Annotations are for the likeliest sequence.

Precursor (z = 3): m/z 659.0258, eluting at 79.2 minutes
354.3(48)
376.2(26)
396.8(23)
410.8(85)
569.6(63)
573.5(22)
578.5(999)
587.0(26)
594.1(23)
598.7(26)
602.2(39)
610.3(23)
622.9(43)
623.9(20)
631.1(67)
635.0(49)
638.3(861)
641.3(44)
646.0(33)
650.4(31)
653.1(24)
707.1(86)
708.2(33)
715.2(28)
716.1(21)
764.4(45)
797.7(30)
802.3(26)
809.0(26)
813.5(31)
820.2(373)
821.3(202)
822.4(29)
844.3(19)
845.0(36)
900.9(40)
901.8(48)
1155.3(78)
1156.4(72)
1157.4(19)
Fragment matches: y5 = 602.2, y6 = 715.2, y10++ = 578.5, b3 = 594.1, b4 = 707.1, b5 = 820.2, b5++ = 410.8, b14++ = 900.9, b4 iso1 = 708.2, b5 iso1 = 821.3
Sequence: [TMT6plex]-GFC[Carbamidomethyl]LIPQQSINEAIR
Match confidence: confident
Also possible: none
Calculated monoisotopic mass: 1974.0560 Da
Matched intensity: 50%
Bonds covered: 6 of 14
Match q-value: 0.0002
Protein match: Glutamate receptor 1 (Gria1, P23818)
Order not fixed by the main ion series: G1-C3, P6-S9, N11-I14

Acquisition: The sample comes from Mus musculus. Peptides were generated by digestion with trypsin. Note that fragmentation was by CID. The fragment scans are low resolution (about ±0.5 m/z).